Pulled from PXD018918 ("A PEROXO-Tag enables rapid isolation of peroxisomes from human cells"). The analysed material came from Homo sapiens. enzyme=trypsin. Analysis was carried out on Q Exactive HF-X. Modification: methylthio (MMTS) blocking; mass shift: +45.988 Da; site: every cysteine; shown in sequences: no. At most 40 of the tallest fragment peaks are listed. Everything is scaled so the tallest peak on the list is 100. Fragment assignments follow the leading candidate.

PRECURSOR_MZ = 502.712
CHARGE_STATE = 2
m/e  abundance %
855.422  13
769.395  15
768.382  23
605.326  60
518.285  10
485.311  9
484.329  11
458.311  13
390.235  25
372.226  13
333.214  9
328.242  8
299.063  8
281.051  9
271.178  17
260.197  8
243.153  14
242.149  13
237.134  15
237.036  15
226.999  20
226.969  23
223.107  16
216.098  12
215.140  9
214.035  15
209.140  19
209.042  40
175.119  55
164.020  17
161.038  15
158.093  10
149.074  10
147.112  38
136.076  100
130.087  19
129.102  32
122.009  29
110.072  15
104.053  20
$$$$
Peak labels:
ion	m/z
y1 +K	147.112
y3 +SV	333.214
y4 +G	390.235
y6 +SQ	605.326
y7 +Y	768.382
y8 +S	855.422
b2 +CS	237.036
y1-H2O	129.102
y1-NH3	130.087
y4-H2O	372.226
a1	122.009
a2	209.042
SQ internal	216.098
imm Y	136.076
Match: CSYSQGSVK
ID confidence: almost certain
PTMs: only the fixed ones
Elemental formula: C40H65N11O15S2
Calculated mass: 1003.4103 Da
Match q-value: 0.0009
Stretches of unproven order: S4-Q5, S7-V8